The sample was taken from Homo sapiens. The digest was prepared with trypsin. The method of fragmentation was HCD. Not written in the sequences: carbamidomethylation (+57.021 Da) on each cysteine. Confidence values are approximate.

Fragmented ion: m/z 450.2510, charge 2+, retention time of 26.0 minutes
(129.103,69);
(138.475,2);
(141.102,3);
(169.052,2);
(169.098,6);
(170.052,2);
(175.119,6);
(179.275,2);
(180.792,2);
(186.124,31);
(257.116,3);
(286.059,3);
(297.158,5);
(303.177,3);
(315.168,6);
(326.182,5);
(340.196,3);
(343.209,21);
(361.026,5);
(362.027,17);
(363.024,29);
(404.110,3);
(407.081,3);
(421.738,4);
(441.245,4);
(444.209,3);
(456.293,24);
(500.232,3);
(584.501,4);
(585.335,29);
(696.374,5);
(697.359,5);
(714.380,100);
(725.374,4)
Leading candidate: GKEELPAR (99%)
Modified residues: none
Formula: C38H66N12O13
Precursor error: +0.2 ppm
Matched intensity: 61%
Taxon: Homo sapiens
Order not fixed by the main ion series: P6-A7
Fragment ions:
714.380	y6
186.124	b2
585.335	y5
456.293	y4
343.209	y3
315.168	b3
169.098	b2-NH3
175.119	y1
297.158	b3-H2O
697.359	y6-NH3
696.374	y6-H2O
326.182	y3-NH3
441.245	p-H2O(2+)
421.738	y7(2+)
444.209	b4